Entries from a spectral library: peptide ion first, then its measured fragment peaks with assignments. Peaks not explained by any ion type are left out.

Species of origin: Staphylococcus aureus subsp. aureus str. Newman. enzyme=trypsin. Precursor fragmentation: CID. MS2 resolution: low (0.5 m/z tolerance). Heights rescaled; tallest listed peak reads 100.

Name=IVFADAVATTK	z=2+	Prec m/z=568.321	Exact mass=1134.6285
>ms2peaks
[185.18,9%] <a2+>
[213.16,13%] <b2+>
[420.36,7%] <y4+>
[462.23,19%] <y9++>
[519.36,8%] <y5+>
[546.29,39%] <b5+>
[547.41,12%] <b5+ isotope>
[559.06,49%] <parent-H2O++>
[617.36,33%] <b6+>
[618.40,12%] <b6+ isotope>
[705.45,25%] <y7+>
[716.43,8%] <b7+>
[776.48,14%] <y8+>
[787.41,7%] <b8+>
[923.49,100%] <y9+>
Match confidence: near certain

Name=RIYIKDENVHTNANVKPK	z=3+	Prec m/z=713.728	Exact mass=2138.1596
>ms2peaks
[244.19,11%] <y2+>
[496.03,8%] <y9-H2O++>
[504.98,8%] <y9++>
[546.33,9%] <b4+>
[635.12,27%] <b10++>
[665.33,17%] <b17+++>
[667.09,10%] <y12-H2O++>
[674.52,7%] <b5+>
[675.95,13%] <y12++>
[685.35,6%] <b11++>
[770.50,7%] <y7+>
[778.09,8%] <b13++>
[789.51,22%] <b6+>
[790.49,11%] <b6+ isotope>
[835.35,24%] <b14++>
[871.57,18%] <y8+>
[872.65,5%] <y8+ isotope>
[884.75,62%] <b15++>
[948.77,100%] <b16++>
[1008.68,12%] <y9+>
[1009.62,4%] <y9+ isotope>
[1107.63,4%] <y10+>
[1131.73,10%] <b9+>
[1132.73,6%] <b9+ isotope>
Match confidence: near certain

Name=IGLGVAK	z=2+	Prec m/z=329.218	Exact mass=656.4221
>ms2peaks
[143.14,3%] <a2+>
[171.08,18%] <b2+>
[218.23,3%] <y2+>
[244.30,3%] <y5++>
[284.22,7%] <b3+>
[320.32,3%] <parent-H2O++>
[341.27,1%] <b4+>
[374.27,21%] <y4+>
[375.26,1%] <y4+ isotope>
[440.38,2%] <b5+>
[487.37,57%] <y5+>
[488.39,2%] <y5+ isotope>
[544.38,100%] <y6+>
[545.36,6%] <y6+ isotope>
Match confidence: near certain